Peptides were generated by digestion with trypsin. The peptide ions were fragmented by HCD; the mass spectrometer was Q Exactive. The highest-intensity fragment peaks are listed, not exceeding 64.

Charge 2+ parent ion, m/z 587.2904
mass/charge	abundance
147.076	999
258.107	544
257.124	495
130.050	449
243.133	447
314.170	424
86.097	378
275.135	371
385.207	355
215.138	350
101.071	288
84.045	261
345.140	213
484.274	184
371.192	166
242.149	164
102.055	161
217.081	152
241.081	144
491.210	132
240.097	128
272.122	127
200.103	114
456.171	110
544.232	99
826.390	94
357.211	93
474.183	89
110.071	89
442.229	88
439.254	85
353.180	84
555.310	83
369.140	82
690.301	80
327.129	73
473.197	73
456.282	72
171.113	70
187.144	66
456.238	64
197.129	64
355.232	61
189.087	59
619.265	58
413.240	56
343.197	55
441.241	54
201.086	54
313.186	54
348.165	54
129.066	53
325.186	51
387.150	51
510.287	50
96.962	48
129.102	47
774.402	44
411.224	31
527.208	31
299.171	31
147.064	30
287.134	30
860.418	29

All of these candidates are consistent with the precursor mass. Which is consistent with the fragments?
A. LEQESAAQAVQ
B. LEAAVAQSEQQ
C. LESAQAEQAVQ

B fits best. Number of matched b and y ions: 3 for A, 10 for B and 2 for C.

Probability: 0.99
Annotation:
- 147.076: y1 +Q
- 275.135: y2 +Q
- 491.210: y4 +SE
- 619.265: y5 +Q
- 690.301: y6 +A
- 243.133: b2 +LE
- 314.170: b3 +A
- 385.207: b4 +A
- 484.274: b5 +V
- 555.310: b6 +A
- 129.066: y1-H2O
- 130.050: y1-NH3
- 257.124: y2-H2O
- 258.107: y2-NH3
- 387.150: y3-NH3
- 473.197: y4-H2O
- 474.183: y4-NH3
- 215.138: a2
- 357.211: a4
- 456.282: a5
- 171.113: AV internal
- 189.087: SE-CO internal
- 200.103: AQ internal
- 201.086: EA internal
- 217.081: SE internal
- 242.149: AAV internal
- 272.122: EAA internal
- 287.134: AQS internal
- 299.171: VAQ internal
- 313.186: AAVA internal
- 327.129: QSE-H2O internal
- 345.140: QSE internal
- 371.192: EAAV internal
- 84.045: immonium E-H2O
- 86.097: immonium L/I
- 101.071: immonium Q
- 102.055: immonium E